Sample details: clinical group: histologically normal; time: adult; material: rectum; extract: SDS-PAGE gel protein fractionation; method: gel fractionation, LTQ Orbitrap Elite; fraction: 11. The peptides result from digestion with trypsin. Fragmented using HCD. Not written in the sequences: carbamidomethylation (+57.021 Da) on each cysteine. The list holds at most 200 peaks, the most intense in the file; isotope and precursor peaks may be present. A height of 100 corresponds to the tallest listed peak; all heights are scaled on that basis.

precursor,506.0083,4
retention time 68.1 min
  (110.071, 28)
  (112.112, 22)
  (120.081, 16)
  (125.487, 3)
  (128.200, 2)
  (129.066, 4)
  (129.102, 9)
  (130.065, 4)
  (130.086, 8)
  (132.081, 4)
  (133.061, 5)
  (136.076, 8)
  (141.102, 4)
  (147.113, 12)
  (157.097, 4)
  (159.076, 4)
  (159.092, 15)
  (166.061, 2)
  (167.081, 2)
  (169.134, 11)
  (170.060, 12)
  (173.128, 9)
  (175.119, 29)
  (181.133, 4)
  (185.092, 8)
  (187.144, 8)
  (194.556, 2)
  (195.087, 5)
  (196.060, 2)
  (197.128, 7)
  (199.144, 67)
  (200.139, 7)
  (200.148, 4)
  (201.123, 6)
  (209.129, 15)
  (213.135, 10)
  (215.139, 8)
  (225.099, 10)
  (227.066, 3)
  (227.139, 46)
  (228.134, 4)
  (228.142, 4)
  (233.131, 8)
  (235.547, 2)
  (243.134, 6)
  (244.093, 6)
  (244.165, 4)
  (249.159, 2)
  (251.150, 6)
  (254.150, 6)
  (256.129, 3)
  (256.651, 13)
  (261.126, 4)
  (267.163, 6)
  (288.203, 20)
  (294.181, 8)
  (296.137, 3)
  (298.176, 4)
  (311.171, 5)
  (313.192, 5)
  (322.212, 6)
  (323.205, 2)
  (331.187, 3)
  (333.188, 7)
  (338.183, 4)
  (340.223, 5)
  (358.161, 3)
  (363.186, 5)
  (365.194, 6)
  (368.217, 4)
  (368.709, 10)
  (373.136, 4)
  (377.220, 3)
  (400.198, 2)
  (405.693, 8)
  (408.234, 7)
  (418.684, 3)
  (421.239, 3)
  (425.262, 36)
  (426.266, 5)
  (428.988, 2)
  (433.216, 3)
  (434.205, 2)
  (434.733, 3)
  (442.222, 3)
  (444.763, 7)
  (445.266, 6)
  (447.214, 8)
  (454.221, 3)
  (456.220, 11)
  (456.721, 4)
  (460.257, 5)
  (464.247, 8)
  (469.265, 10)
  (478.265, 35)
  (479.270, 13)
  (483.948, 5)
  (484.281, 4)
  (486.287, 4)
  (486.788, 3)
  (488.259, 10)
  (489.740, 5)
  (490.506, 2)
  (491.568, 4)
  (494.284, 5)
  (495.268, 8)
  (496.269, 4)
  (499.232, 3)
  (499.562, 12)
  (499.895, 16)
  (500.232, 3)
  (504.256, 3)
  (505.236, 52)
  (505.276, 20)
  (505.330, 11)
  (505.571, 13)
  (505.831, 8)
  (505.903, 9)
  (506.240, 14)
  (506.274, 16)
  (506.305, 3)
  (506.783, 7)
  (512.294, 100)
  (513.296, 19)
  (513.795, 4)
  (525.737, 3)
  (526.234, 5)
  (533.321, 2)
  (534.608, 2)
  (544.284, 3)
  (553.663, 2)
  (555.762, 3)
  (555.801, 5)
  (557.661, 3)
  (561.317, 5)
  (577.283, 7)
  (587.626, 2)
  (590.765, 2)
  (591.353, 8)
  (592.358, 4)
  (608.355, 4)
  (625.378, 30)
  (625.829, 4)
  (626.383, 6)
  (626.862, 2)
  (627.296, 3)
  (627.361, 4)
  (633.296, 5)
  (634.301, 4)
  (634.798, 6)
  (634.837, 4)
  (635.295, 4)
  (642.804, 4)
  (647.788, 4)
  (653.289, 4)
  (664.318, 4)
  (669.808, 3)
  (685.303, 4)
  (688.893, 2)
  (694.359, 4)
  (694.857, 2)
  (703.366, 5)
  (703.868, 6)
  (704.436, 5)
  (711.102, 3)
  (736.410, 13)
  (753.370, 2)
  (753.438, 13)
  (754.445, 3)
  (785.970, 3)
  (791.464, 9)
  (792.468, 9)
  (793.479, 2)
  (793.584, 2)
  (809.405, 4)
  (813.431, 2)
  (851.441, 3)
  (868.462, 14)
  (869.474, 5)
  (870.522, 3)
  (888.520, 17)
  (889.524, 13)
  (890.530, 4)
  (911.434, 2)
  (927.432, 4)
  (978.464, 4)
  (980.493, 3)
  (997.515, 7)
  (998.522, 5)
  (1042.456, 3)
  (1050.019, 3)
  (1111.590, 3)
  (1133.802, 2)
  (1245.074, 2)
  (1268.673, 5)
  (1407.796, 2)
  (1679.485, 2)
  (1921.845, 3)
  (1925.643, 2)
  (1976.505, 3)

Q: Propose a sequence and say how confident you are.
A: [Acetyl]-ISIEMHGTLEDQLSHLR (prob. 0.99)

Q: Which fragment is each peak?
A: y1 at 175.119, y2 at 288.203, y3 at 425.262, y3^2 at 213.135, y4 at 512.294, y4^2 at 256.651, y5 at 625.378, y5^2 at 313.192, y5^3 at 209.129, y6 at 753.438, y6^2 at 377.220, y7 at 868.462, y7^2 at 434.733, y8 at 997.515, y9^2 at 555.801, y11 at 1268.673, y11^2 at 634.837, y12^2 at 703.366, b2 at 243.134, b6 at 753.370, b7^2 at 405.693, b8 at 911.434, b8^2 at 456.220, b10^2 at 577.283, b11^2 at 634.798, y3-NH3 at 408.234, y4-H2O at 494.284, y4-NH3 at 495.268, y5-NH3 at 608.355, y6-NH3 at 736.410, y6-H2O^2 at 368.217, y6-NH3^2 at 368.709, y7-NH3 at 851.441, y8-NH3 at 980.493, y11-H2O^2 at 625.829, y12-H2O^2 at 694.359, b8-H2O^2 at 447.214, a2 at 215.139, internal GT at 159.076, internal SI-CO at 173.128, internal HG at 195.087, internal SI at 201.123, internal SH at 225.099, internal DQ at 244.093, internal HL at 251.150, internal HGT at 296.137, internal LSH at 338.183, internal LED at 358.161, internal EDQ at 373.136, imm. H at 110.071, y3+i at 426.266, b8^2+i at 456.721, y4-NH3+i at 496.269, y4+i at 513.296, y5+i at 626.383, b11^2+i at 635.295, y12-H2O^2+i at 694.857, y12^2+i at 703.868, y6+i at 754.445, y8+i at 998.522